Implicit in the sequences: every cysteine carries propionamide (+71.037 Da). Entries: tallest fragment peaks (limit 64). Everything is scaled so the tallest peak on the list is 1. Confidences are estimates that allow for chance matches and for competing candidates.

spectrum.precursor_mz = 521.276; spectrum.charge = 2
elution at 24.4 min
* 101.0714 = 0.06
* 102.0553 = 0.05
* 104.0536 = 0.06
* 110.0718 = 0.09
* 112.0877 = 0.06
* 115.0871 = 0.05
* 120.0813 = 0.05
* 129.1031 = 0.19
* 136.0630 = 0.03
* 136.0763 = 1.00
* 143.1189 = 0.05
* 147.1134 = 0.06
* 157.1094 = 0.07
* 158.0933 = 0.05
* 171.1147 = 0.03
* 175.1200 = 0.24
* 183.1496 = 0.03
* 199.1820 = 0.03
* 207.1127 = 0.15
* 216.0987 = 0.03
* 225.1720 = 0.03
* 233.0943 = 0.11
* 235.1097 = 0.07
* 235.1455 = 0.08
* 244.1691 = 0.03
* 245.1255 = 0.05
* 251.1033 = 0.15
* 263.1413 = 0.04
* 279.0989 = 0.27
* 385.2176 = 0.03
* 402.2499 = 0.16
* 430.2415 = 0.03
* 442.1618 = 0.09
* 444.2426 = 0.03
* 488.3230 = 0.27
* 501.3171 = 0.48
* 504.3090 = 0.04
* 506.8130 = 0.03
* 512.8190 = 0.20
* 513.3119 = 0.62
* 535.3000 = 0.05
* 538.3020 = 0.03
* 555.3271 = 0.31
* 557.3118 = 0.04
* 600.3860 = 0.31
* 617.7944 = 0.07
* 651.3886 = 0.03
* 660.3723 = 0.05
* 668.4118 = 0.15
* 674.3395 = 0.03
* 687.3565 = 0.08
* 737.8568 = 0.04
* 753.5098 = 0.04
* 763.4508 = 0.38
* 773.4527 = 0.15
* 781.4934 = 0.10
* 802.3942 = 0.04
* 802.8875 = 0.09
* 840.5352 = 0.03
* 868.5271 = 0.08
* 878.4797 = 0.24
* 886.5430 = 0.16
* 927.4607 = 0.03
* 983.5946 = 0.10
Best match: YDYVVINR (very strong, 99%)
Mods: none; Monoisotopic mass: 1040.5291 Da; Matched intensity: 47%; Backbone bonds with an ion: 6 of 7; Residues the ladder does not order: I6-N7
Marked peaks:
112.0877: R-NH3 immonium
136.0763: Y immonium
157.1094: y(1)-H2O+
158.0933: y(1)-NH3+
175.1200: y(1)+
235.1455: internal YV-CO
251.1033: a(2)+
263.1413: internal YV
279.0989: b(2)+
385.2176: y(3)-NH3+
402.2499: y(3)+
442.1618: b(3)+
501.3171: y(4)+
600.3860: y(5)+
763.4508: y(6)+
878.4797: y(7)+

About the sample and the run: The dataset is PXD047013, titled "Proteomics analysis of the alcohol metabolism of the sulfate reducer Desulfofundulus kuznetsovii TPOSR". The biological material was derived from Desulfofundulus sp. TPOSR. Sample conditions: strain: TPOSR (DSM 110707); genome: GCF_011393055.1; material: cells; treatment: lactate (20 mM) as electron donor; time: mid-exponential phase. The peptides come from proteins digested with trypsin. Instrument: Orbitrap Exploris 480; fragmentation: HCD.